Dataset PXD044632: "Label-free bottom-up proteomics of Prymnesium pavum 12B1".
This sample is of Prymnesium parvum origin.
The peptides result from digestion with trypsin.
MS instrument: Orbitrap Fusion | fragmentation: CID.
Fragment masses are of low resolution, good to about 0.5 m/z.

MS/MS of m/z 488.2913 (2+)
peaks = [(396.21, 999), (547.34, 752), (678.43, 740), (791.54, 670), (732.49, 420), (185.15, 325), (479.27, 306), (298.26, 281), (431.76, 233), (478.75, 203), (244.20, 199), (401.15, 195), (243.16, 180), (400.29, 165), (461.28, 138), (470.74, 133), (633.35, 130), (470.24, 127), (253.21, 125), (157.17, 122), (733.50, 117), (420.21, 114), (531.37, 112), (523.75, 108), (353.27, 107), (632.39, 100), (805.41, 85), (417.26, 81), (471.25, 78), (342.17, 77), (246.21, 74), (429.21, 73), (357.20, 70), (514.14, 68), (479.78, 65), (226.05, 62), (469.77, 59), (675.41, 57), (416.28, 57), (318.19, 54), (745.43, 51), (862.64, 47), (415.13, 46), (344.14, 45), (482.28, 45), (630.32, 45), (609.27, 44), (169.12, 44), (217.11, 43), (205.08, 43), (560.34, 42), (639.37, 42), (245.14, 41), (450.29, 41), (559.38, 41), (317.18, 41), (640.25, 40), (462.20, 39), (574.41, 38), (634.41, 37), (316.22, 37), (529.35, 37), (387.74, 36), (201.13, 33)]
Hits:
  LALMFRPK, very high
Elemental formula: C46H78N12O9S | Calculated mass: 974.5735 Da | Precursor error: -5.6 ppm | Bonds covered: 6 of 7 | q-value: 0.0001 | Taxon: Prymnesium parvum | Measured neutral mass: 974.568 Da
Fragment ions: 396.21 is y6 2+; 547.34 is y4; 678.43 is y5; 791.54 is y6; 732.49 is b6; 185.15 is b2; 479.27 is prec-H2O 2+; 298.26 is b3; 431.76 is y7 2+; 244.20 is y2; 400.29 is y3; 157.17 is a2; 733.50 is b6 isotope; 429.21 is b4; 862.64 is y7; 529.35 is y4-H2O